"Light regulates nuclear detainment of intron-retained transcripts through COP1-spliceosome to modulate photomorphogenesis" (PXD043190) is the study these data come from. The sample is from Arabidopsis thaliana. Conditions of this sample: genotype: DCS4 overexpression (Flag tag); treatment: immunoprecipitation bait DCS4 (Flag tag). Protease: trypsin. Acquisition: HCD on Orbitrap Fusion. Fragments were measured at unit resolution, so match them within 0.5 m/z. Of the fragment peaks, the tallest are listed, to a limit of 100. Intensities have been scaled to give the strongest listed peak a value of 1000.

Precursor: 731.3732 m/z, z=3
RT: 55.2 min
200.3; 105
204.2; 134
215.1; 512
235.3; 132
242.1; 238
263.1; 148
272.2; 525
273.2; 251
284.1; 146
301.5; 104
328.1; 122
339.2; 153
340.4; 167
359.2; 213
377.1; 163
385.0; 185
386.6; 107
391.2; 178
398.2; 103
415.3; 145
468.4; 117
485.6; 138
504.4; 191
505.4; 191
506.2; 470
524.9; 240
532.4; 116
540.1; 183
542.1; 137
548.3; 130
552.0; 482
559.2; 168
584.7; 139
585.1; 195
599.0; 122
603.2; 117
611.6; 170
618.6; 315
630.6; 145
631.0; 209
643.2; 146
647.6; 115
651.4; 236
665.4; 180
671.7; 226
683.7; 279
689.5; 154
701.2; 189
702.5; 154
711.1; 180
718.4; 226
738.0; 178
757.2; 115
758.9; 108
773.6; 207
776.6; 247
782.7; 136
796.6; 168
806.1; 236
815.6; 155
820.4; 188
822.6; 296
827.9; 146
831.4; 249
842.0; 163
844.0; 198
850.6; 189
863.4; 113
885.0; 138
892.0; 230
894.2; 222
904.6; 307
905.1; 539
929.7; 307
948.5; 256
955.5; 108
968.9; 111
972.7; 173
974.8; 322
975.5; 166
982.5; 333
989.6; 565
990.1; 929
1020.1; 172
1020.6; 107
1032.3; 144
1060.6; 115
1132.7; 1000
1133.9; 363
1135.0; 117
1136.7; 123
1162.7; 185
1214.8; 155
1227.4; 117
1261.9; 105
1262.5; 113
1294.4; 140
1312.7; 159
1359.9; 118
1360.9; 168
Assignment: TLGIFDADVKPSGDSALSVDGK (high)
Modified residues: none
Precursor error: -1.4 ppm
Intensity explained: 27%
Bonds covered: 15 of 21
Measured neutral mass: 2191.098 Da
Peptide ends: one end was not made by the enzyme
Labelled peaks: 204.2 is y(2) | 215.1 is b(2) | 272.2 is b(3) | 532.4 is b(5) | 618.6 is y(6) | 631.0 is y(13)²⁺ | 651.4 is b(13)²⁺ | 689.5 is y(7) | 718.4 is b(7) | 738.0 is y(15)²⁺ | 773.6 is y(16)²⁺ | 776.6 is y(8) | 904.6 is y(18)²⁺ | 948.5 is y(10) | 989.6 is y(20)²⁺ | 1060.6 is b(10) | 1132.7 is y(12) | 1133.9 is y(12) isotope | 1359.9 is y(14)